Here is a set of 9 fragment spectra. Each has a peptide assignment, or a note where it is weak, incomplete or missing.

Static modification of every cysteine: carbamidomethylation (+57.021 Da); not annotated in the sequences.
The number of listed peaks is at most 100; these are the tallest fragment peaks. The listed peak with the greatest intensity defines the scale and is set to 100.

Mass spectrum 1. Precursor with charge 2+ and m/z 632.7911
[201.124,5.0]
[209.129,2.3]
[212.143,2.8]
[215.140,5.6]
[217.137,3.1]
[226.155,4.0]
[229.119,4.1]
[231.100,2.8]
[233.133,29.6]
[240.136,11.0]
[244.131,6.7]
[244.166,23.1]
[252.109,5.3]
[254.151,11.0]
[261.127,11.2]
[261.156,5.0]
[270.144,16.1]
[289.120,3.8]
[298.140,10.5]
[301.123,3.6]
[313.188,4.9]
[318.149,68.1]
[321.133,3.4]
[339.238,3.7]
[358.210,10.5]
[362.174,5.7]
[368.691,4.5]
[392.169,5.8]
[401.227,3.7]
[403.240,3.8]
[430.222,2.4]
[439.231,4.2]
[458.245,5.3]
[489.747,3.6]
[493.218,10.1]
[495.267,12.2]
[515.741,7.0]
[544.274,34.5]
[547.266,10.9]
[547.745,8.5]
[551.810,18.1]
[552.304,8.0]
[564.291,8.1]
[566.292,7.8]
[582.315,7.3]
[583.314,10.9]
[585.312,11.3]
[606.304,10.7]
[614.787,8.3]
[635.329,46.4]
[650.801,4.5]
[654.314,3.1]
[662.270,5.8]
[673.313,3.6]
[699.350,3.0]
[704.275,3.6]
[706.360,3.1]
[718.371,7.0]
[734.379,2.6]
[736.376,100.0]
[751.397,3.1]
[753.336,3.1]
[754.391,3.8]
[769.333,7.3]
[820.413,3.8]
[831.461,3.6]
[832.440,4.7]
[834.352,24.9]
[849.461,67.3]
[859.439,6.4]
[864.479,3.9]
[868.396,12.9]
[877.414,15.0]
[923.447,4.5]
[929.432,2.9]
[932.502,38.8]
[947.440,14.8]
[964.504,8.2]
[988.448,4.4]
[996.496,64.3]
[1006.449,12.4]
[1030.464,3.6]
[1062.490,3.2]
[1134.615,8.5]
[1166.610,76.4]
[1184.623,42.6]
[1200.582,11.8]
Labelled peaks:
- y2 +PK, 244.166
- y3 +N, 358.210
- y4 +H, 495.267
- y5 +S[Phospho], 662.270
- y7 +TA, 834.352
- y8 +I, 947.440
- y9²⁺ +M[Oxidation], 547.745
- b3 +GIM[Oxidation], 318.149
- y2-H2O, 226.155
- y5-H3PO4, 564.291
- y6-H3PO4, 635.329
- y7-H3PO4, 736.376
- y7-H3PO4²⁺, 368.691
- y8-H3PO4, 849.461
- y8-H2O, 929.432
- y9-H3PO4, 996.496
- y9-CH4SO²⁺, 515.741
- b3-CH4SO, 254.151
- b6-H2O, 585.312
- b9-H3PO4, 923.447
- internal IT, 215.140
- internal IM[Oxidation]-CO, 233.133
- internal HN, 252.109
- internal IM[Oxidation], 261.127
- internal M[Oxidation]IT, 362.174
Call: GIM[Oxidation]ITAS[Phospho]HNPK
Probability: 99%

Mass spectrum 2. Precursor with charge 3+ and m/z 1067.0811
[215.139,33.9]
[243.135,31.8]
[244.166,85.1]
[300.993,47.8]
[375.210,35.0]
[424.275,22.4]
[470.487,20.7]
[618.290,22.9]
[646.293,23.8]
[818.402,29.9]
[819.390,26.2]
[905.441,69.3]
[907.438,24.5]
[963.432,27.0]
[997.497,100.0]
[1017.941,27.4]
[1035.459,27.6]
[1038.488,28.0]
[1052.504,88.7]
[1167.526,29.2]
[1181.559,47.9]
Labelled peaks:
- y2 +PK, 244.166
- y3 +M, 375.210
- y5 +QD, 618.290
- y7 +SL, 818.402
- y8 +S, 905.441
- y9 +F, 1052.504
- y10 +E, 1181.559
- b2 +LE, 243.135
- b9-H3PO4, 997.497
- a2, 215.139
Call: LEDS[Phospho]EVRSVAS[Phospho]NQS[Phospho]EM[Oxidation]EFSSLQDMPK
Probability: 45%
Also possible: LEDSEVRS[Phospho]VAS[Phospho]NQS[Phospho]EM[Oxidation]EFSSLQDMPK, 35%; something else, 20%
Too few site-determining ions to place the modification firmly.

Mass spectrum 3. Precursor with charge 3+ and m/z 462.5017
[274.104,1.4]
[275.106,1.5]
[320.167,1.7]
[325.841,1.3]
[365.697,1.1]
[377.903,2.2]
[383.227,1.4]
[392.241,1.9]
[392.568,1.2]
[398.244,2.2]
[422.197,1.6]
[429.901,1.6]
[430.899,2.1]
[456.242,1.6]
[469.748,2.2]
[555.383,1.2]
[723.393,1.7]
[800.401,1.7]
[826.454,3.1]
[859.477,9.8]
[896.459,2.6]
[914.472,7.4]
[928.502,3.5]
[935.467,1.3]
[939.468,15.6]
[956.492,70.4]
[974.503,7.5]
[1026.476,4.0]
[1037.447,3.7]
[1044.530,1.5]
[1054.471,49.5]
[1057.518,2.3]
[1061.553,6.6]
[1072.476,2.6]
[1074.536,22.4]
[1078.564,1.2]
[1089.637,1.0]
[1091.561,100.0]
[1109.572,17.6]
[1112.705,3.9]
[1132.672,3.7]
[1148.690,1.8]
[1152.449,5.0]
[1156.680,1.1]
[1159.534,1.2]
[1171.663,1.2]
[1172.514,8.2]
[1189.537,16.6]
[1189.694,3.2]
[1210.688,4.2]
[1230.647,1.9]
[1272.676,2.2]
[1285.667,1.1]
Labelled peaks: none
Call: S[Phospho]RSRS[Phospho]PHY[Phospho]R
Probability: 15%
Also possible: S[Phospho]RS[Phospho]RS[Phospho]PHYR, 10%; SRS[Phospho]RS[Phospho]PHY[Phospho]R, 5%; something else, 70%
Too few site-determining ions to place the modification firmly.

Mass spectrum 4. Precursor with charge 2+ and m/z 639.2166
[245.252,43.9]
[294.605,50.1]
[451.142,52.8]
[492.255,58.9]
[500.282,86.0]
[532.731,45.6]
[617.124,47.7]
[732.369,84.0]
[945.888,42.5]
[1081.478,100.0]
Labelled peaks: none
Call: unidentified

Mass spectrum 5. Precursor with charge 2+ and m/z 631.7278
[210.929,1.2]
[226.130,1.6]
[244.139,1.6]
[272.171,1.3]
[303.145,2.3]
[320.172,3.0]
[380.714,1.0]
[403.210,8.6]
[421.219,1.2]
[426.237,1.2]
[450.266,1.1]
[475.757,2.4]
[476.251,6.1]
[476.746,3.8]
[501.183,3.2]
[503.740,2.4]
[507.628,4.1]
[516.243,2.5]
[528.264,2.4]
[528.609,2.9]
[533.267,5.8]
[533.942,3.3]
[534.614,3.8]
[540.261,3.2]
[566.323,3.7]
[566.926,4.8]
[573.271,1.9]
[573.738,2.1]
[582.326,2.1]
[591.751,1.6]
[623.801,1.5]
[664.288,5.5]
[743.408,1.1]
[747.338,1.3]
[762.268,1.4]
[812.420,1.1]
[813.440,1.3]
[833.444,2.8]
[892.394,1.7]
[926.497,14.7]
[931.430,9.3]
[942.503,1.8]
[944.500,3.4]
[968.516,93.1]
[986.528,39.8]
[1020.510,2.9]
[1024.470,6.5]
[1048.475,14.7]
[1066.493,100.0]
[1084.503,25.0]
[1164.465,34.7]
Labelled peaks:
- y5, 762.268
- b2 +YR, 320.172
- b3 +T[Phospho], 501.183
- y2-H3PO4, 244.139
- y5-H3PO4, 664.288
- b2-NH3, 303.145
- b3-H3PO4, 403.210
Call: YRT[Phospho]PS[Phospho]RS[Phospho]R
Probability: 70%
Also possible: something else, 30%

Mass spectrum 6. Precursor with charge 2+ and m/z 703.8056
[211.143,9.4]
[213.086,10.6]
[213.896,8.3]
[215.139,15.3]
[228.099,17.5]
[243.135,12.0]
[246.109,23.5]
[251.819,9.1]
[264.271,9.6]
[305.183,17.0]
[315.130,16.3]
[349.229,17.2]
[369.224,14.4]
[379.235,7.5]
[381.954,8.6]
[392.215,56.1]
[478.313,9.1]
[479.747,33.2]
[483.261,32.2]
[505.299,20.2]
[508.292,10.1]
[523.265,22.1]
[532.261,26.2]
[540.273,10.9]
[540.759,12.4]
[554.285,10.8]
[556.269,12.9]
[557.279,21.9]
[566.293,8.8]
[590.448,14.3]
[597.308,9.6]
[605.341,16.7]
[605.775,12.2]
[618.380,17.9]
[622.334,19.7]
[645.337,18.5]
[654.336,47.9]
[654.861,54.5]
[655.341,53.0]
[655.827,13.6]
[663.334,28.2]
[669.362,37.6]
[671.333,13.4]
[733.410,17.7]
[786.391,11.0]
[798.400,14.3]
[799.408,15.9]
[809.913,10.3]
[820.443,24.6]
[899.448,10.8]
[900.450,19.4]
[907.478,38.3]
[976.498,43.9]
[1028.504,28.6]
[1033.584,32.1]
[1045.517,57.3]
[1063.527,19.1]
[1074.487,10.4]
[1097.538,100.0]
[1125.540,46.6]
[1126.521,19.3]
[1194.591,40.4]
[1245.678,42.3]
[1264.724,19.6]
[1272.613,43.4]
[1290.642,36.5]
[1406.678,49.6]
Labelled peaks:
- y3 +GTK, 305.183
- y4 +S, 392.215
- y5 +I, 505.299
- y6 +L, 618.380
- y7 +D, 733.410
- y8 +S, 820.443
- y9 +S, 907.478
- b3 +TGS, 246.109
- y10-H3PO4, 976.498
- y11-H3PO4, 1063.527
- b3-H2O, 228.099
- b4-H2O, 315.130
Call: TGSSS[Phospho]SSDLISGTK
Probability: 90%

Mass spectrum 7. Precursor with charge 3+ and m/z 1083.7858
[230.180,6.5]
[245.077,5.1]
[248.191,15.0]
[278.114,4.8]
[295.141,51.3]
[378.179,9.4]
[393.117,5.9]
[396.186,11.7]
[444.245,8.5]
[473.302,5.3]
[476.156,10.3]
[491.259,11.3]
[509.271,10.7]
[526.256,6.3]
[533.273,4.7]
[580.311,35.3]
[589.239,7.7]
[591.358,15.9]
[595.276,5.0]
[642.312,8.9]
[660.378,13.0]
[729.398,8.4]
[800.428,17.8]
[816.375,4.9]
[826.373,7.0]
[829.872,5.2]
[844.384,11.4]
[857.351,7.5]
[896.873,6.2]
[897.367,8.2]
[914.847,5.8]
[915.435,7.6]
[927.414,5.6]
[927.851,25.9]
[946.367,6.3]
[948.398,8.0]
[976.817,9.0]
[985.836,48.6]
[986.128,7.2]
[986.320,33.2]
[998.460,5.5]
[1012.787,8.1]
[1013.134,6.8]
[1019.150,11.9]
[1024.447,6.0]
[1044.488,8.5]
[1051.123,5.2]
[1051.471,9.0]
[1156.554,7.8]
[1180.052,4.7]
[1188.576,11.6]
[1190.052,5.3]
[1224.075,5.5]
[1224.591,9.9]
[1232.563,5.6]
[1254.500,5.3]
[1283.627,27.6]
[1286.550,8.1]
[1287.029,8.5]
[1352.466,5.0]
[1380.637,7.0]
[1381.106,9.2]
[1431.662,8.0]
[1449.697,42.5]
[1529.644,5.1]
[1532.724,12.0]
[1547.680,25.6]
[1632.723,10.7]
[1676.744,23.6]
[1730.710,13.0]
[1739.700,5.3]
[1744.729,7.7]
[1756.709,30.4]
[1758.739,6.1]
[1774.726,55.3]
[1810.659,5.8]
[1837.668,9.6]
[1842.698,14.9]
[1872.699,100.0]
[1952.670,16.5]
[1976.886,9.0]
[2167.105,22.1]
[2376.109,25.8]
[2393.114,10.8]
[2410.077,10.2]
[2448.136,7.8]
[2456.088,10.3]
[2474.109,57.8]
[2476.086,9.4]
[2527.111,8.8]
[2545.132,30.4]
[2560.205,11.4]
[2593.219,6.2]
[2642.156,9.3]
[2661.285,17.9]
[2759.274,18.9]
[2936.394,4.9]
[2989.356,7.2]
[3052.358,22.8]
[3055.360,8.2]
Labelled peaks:
- y4, 444.245
- y6 +RE, 729.398
- y7 +A, 800.428
- y8 +D, 915.435
- y9 +E, 1044.488
- y12 +PAA, 1283.627
- y12²⁺, 642.312
- y14 +PS[Phospho], 1547.680
- y23²⁺, 1286.550
- b3 +S[Phospho]PQ, 393.117
- y14-H3PO4, 1449.697
- y14-H2O, 1529.644
- y18-H3PO4, 1976.886
- y23-H3PO4, 2474.109
- y24-H3PO4, 2545.132
- y26-H3PO4, 2759.274
- b3-H3PO4, 295.141
- b4-H3PO4, 396.186
- b4-H2O, 476.156
- b5-H3PO4, 509.271
- b5-H2O, 589.239
- b6-H3PO4, 580.311
- precursor-H3PO4³⁺, 1051.123
Call: S[Phospho]PQTLAPVGEDAM[Oxidation]KT[Phospho]PS[Phospho]PAAEDAREPEAK
Probability: 90%

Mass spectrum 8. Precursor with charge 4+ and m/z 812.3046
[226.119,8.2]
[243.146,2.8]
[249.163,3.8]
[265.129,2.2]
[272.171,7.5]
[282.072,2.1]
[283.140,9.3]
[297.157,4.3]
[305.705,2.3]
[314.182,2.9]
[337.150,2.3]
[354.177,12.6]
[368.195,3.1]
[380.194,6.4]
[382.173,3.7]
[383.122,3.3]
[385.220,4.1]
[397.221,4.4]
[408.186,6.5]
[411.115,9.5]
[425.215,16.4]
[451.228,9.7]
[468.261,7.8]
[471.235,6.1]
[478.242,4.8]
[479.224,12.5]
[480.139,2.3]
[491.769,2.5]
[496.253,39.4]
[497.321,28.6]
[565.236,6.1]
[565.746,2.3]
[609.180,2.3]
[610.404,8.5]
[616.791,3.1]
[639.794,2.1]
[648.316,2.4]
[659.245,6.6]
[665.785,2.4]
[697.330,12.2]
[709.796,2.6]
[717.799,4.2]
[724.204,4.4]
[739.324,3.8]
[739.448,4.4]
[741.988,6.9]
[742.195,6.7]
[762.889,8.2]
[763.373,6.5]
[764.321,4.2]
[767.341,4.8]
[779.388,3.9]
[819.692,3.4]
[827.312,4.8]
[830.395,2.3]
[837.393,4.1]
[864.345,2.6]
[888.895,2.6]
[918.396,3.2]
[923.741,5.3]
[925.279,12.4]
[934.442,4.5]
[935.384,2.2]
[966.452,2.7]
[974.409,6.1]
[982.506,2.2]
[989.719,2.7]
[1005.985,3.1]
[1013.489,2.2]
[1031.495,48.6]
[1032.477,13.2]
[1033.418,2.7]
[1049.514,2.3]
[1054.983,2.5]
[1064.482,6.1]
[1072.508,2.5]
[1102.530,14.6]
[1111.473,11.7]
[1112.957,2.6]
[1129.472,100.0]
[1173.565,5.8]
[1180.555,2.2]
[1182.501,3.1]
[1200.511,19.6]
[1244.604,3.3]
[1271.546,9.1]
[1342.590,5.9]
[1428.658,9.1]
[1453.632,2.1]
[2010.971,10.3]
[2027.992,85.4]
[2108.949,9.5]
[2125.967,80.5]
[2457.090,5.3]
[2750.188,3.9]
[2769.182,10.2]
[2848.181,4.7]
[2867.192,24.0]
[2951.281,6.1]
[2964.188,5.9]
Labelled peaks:
- y2 +PR, 272.171
- y4 +PK, 497.321
- y4²⁺, 249.163
- y5 +L, 610.404
- y5²⁺, 305.705
- y6 +E, 739.448
- y8²⁺ +NE, 491.769
- y10²⁺ +S[Phospho]E, 639.794
- y18³⁺, 741.988
- y11-H3PO4²⁺, 648.316
- y13-H3PO4²⁺, 767.341
- y18-H3PO4, 2125.967
- y21-H3PO4, 2457.090
- b8-H3PO4, 925.279
Call: IS[Phospho]DS[Phospho]ESEDPPRNQAS[Phospho]DS[Phospho]ENEELPKPR
Probability: 35%
Also possible: IS[Phospho]DSES[Phospho]EDPPRNQAS[Phospho]DS[Phospho]ENEELPKPR, 30%; ISDS[Phospho]ES[Phospho]EDPPRNQAS[Phospho]DS[Phospho]ENEELPKPR, 20%
Too few site-determining ions to place the modification firmly.

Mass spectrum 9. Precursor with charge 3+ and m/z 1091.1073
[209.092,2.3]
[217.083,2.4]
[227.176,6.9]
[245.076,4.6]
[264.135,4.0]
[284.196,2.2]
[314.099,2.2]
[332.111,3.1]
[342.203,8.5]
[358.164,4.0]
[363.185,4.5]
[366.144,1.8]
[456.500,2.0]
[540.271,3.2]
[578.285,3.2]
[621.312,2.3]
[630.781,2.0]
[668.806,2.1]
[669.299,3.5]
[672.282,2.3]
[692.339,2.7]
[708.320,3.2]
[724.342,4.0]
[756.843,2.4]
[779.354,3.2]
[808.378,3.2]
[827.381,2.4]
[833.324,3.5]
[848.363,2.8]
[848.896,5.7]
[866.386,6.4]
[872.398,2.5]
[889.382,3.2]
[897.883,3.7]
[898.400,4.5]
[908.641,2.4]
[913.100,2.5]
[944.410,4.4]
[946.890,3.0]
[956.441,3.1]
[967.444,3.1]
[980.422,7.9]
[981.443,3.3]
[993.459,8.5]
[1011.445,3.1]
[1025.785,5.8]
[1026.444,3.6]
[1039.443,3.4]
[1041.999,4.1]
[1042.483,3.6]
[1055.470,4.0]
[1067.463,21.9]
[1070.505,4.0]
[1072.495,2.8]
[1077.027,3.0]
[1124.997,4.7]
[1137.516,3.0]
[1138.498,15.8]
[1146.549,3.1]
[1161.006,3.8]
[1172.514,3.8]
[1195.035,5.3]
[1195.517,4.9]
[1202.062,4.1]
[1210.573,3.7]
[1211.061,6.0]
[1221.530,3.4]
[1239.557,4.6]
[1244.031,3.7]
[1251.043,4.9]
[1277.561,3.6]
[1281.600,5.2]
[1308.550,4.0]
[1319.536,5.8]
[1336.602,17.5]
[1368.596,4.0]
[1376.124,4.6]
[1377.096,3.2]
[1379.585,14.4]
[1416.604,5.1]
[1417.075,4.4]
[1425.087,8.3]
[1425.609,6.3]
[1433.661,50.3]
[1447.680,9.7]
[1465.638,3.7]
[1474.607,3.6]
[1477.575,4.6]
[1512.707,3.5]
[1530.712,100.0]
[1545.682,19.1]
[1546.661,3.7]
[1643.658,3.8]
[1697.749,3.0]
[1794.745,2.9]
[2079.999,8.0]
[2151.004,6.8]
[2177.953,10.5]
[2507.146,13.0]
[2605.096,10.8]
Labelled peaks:
- y3 +SEK, 363.185
- y5 +SQ, 578.285
- y7 +SN, 779.354
- y8 +S, 866.386
- y9 +N, 980.422
- y10 +S, 1067.463
- y11 +A, 1138.498
- y12 +T, 1239.557
- y13 +P, 1336.602
- y13²⁺, 668.806
- y14 +P, 1433.661
- y15 +P, 1530.712
- y17 +PS[Phospho], 1794.745
- y17²⁺, 897.883
- y19²⁺ +RA, 1011.445
- b2 +LL, 227.176
- b3 +D, 342.203
- b13, 1477.575
- y8-H2O, 848.363
- y12-H2O, 1221.530
- y14-NH3, 1416.604
- y14-H2O²⁺, 708.320
- y15-H2O, 1512.707
- y15-H2O²⁺, 756.843
- y17-H3PO4²⁺, 848.896
- y17-NH3²⁺, 889.382
- y21-H3PO4, 2177.953
- y22-H3PO4²⁺, 1124.997
- y24-H3PO4²⁺, 1244.031
- b5-H2O, 540.271
- b6-H2O, 669.299
- b8-H3PO4, 827.381
- b9-H3PO4, 898.400
- b12-H3PO4, 1308.550
- b13-H3PO4, 1379.585
- b15-H3PO4, 1643.658
- internal ES, 217.083
- internal DE, 245.076
- internal DES-H2O, 314.099
- internal DES, 332.111
- internal LDE, 358.164
Call: LLDESES[Phospho]AASS[Phospho]RAPS[Phospho]PPPTASNSSNSQSEK
Probability: 35%
Also possible: LLDESES[Phospho]AAS[Phospho]SRAPS[Phospho]PPPTASNSSNSQSEK, 25%; LLDES[Phospho]ESAASS[Phospho]RAPS[Phospho]PPPTASNSSNSQSEK, 15%; LLDES[Phospho]ESAAS[Phospho]SRAPS[Phospho]PPPTASNSSNSQSEK, 10%; something else, 15%
Too few site-determining ions to place the modification firmly.

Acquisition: The sample was sourced from Homo sapiens. The digesting enzyme was trypsin. For these measurements the instrument was Q Exactive HF-X. These are deconvoluted peaks, so an ion of higher charge, the precursor included, can appear at its 1+ m/z.